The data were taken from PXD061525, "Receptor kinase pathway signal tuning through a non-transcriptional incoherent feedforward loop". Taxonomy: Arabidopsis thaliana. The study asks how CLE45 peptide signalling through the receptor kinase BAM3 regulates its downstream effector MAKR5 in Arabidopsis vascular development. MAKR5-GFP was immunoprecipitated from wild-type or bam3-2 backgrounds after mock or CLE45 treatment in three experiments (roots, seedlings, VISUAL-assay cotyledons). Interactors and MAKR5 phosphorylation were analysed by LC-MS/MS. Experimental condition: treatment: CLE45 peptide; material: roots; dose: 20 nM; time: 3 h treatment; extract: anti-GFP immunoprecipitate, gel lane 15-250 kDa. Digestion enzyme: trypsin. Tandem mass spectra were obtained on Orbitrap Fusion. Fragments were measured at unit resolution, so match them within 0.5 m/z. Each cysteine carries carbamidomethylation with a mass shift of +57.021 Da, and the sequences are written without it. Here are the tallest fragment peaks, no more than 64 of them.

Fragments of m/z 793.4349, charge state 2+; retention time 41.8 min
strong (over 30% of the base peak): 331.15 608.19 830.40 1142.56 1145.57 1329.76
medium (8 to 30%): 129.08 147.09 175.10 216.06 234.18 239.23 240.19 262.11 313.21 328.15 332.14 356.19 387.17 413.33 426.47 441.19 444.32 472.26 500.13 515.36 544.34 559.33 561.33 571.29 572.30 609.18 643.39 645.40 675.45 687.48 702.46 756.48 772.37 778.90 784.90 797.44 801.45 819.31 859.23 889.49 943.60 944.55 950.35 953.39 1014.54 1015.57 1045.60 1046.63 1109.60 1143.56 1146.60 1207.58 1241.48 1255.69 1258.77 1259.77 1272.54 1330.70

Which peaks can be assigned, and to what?
m/z 147.09: y1
m/z 234.18: y2
m/z 331.15: y3
m/z 444.32: y4
m/z 559.33: y5
m/z 387.17: y7^2+
m/z 830.40: y8
m/z 943.60: y9
m/z 472.26: y9^2+
m/z 1014.54: y10
m/z 1145.57: y11
m/z 1258.77: y12
m/z 1329.76: y13
m/z 328.15: b3
m/z 441.19: b4
m/z 572.30: b5
m/z 643.39: b6
m/z 756.48: b7
m/z 1142.56: b11
m/z 1255.69: b12
m/z 129.08: y1-18
m/z 313.21: y3-18
m/z 239.23: b2-18
m/z 240.19: b2-17
m/z 413.33: a4
m/z 544.34: a5
m/z 944.55: y9 iso1
m/z 1015.57: y10 iso1
m/z 1143.56: b11 iso1
m/z 1146.60: y11 iso1
m/z 1259.77: y12 iso1
m/z 1330.70: y13 iso1

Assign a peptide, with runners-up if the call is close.
* KQAIMAIGVDDIPSK [99%]

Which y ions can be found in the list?
y1, y2, y3, y4, y5, y7, y8, y9, y10, y11, y12 and y13.

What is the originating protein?
D-3-phosphoglycerate dehydrogenase 1, chloroplastic (PGDH1, O49485), residues 569 to 583; the same sequence is also encoded elsewhere (other genes: 1).

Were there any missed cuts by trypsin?
Missed sites: 1, after K1.